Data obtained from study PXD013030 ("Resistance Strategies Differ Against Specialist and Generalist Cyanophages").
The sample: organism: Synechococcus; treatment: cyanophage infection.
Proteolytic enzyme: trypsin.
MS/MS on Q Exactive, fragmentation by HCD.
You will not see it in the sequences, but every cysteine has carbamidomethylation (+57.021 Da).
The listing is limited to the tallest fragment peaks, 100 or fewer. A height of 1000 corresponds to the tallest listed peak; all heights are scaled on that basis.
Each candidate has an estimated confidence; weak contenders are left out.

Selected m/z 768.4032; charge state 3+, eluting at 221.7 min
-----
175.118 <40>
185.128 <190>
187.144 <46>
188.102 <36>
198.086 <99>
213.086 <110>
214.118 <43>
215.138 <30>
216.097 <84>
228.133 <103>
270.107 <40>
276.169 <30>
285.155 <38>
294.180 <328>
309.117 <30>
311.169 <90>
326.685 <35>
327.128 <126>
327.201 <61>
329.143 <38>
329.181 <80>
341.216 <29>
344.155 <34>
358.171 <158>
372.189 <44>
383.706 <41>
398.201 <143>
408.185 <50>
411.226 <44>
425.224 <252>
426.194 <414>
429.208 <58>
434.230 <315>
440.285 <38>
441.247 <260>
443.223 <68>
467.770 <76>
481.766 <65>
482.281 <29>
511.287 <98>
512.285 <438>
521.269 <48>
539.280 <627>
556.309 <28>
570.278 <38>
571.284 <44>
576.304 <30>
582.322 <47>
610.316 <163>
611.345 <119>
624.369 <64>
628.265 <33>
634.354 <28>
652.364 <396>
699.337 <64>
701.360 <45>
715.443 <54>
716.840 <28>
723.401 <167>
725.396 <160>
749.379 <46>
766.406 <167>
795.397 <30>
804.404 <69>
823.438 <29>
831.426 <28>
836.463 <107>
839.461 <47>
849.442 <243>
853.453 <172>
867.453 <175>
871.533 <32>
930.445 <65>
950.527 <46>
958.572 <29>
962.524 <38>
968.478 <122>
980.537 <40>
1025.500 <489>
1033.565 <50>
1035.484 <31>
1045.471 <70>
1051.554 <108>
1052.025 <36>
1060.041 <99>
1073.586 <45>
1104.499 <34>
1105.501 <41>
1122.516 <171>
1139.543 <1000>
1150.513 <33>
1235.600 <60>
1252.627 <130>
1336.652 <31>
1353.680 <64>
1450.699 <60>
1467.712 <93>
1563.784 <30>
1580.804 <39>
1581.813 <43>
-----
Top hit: ALPDGGVIINTLNGDQNVAFFK, 0.99
Mods: none | Elemental formula: C104H163N27O32 | Precursor mass error: -3.5 ppm | Matched intensity: 62% | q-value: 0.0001 | Measured neutral mass: 2302.188 Da | Residues whose order the peaks leave open: A1-L2, P3-V7, N17-V18, F21-K22
Explained peaks: 294.180 [y2], 441.247 [y3], 512.285 [y4], 725.396 [y6], 853.453 [y7], 968.478 [y8], 1025.500 [y9], 1139.543 [y10], 570.278 [y10^2+], 1252.627 [y11], 1353.680 [y12], 1467.712 [y13], 1580.804 [y14], 1060.041 [y20^2+], 185.128 [b2], 610.316 [b7], 723.401 [b8], 950.527 [b10], 276.169 [y2-H2O], 1122.516 [y10-NH3], 1235.600 [y11-NH3], 1336.652 [y12-NH3], 1450.699 [y13-NH3], 1563.784 [y14-NH3], 1033.565 [b11-H2O], 582.322 [a7], 187.144 [internal TL-CO], 188.102 [internal NT-CO], 198.086 [internal NT-H2O], 213.086 [internal PD], 214.118 [internal NV], 215.138 [internal TL], 216.097 [internal NT], 228.133 [internal IN], 270.107 [internal PDG], 285.155 [internal LNG], 311.169 [internal INT-H2O], 327.128 [internal PDGG], 327.201 [internal GGVI], 329.143 [internal DGGV], 329.181 [internal INT], 341.216 [internal IIN], 426.194 [internal PDGGV], 440.285 [internal VIIN], 443.223 [internal NTLN], 539.280 [internal PDGGVI], 1581.813 [y14 M+1]